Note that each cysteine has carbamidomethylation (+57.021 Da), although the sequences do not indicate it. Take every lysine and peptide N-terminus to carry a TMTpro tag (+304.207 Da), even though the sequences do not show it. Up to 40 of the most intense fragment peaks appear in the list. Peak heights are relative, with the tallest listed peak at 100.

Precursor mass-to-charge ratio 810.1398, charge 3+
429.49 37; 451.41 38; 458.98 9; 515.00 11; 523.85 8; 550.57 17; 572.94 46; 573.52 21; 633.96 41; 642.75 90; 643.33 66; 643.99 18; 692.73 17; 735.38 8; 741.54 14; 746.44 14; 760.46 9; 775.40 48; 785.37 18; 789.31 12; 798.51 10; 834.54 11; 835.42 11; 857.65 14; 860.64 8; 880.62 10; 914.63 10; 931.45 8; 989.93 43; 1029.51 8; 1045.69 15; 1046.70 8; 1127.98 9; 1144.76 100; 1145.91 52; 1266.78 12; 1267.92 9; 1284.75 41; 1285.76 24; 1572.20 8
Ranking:
#1 TLNINGQVPTGDGPPLVK [very strong, 99%]
Modifications: only the fixed ones
Calculated mass: 2427.3983 Da
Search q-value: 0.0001
Protein: Protein 4.1 (Epb41, P48193)
Protein positions: 710-727
Stretches of unproven order: T1-I4, G6-Q7, P9-D12, P15-L16
Interpreted peaks:
y5^2+ 429.49
y1 451.41
y2 550.57
b8^2+ 572.94
y10-18^2+ 633.96
y10^2+ 642.75
y11^2+ 692.73
b4 746.44
y4 760.46
y13^2+ 785.37
b14^2+ 835.42
y5 857.65
b5 860.64
y6 914.63
b17^2+ 989.93
b7 1045.69
b7 M+1 1046.70
b8 1144.76
b8 M+1 1145.91
y10-18 1266.78
y10-18 M+1 1267.92
y10 1284.75
y10 M+1 1285.76

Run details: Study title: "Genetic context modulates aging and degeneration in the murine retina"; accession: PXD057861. The material is from Mus musculus. Sample conditions: material: retina; mixed conditions: nine mouse strains at 4, 12 and 18 months, both sexes, plus pooled carrier channel. Proteins were proteolysed with trypsin. Run on Orbitrap Eclipse, fragmented with CID. Expect fragment mass errors of up to 0.5 m/z.